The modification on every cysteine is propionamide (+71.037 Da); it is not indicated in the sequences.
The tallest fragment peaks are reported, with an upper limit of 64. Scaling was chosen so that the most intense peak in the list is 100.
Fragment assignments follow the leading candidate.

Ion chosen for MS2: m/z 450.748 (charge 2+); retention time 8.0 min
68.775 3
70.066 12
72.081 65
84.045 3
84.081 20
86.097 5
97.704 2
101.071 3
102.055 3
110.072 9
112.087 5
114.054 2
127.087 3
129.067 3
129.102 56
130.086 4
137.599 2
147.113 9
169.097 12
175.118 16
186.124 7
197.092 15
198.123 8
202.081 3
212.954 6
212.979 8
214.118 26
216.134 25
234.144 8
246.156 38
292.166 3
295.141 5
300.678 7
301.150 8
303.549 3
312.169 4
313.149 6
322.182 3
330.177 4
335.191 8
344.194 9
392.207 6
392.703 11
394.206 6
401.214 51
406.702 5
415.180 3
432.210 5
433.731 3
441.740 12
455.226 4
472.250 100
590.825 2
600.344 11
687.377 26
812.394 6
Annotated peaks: y1 +R = 175.118; y2 +A = 246.156; y4 +PE = 472.250; y5 +K = 600.344; y5++ = 300.678; y6 +S = 687.377; y6++ = 344.194; y7++ +N = 401.214; b2 +VN = 214.118; b3 +S = 301.150; y4-NH3 = 455.226; y5-NH3++ = 292.166; y6-H2O++ = 335.191; y7-H2O++ = 392.207; y7-NH3++ = 392.703; b2-NH3 = 197.092; a2 = 186.124; precursor-H2O++ = 441.740; SK-H2O internal = 198.123; NS internal = 202.081; SK internal = 216.134; NSK internal = 330.177; immonium P = 70.066; immonium V = 72.081; immonium E-H2O = 84.045; immonium K-NH3 = 84.081; immonium E = 102.055; immonium R-NH3 = 112.087
Sequences that fit:
1. VNSKPEAR (prob. 99%)
Modifications: none; Matched intensity: 73%; Protein match: protein-ribulosamine 3-kinase (FN3KRP, Q0P592); Location: 42-49; Protein's organism: Bos taurus; Precursor neutral mass: 899.481 Da

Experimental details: Species sampled: Bos taurus. Sample conditions: strain: German Holstein; material: kidney cortex and medulla; medium: total mixed ration, 15% crude protein. Enzymatic digestion was performed using trypsin. The instrument in this experiment was Q Exactive HF.